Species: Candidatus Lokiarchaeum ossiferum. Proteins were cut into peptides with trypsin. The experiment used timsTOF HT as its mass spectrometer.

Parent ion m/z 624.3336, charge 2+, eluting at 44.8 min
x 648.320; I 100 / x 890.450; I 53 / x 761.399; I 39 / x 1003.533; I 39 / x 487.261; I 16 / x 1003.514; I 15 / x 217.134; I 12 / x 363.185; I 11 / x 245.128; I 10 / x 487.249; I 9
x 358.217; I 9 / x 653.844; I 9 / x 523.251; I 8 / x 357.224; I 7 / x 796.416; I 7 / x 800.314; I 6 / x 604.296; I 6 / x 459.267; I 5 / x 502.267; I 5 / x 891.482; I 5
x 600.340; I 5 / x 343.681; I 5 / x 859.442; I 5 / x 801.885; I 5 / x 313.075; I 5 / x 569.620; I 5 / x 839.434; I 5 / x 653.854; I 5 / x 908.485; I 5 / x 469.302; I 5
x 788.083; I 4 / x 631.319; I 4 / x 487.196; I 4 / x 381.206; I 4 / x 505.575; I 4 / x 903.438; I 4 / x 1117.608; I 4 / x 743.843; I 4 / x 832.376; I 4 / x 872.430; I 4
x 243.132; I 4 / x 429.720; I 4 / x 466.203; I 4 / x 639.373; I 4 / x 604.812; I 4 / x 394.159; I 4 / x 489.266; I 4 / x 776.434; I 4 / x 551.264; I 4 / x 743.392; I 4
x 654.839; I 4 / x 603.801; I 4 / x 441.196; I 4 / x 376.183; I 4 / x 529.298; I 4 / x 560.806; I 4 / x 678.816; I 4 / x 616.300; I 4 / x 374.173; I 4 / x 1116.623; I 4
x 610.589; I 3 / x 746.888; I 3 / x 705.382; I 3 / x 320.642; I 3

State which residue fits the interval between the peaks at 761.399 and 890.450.
Here the gap is 129.051, a match for glutamate (E) with its residue mass of 129.043.

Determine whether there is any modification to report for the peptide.
No modifications to list.

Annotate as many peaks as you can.
363.185 y3
551.264 y5
648.320 y6
761.399 y7
381.206 y7^2
890.450 y8
1003.533 y9
502.267 y9^2
1116.623 y10
245.128 b2
358.217 b3
487.261 b4
600.340 b5
743.392 y7-H2O
872.430 y8-H2O
217.134 a2
243.132 int IE
469.302 int LIEI

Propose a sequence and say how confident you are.
1) MLIEIPSTTDK, very strong

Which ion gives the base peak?
What appears at m/z 648.320 is y6, namely the last 6 residues (PSTTDK), charge 1+.

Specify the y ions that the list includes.
y3, y5, y6, y7, y8, y9 and y10.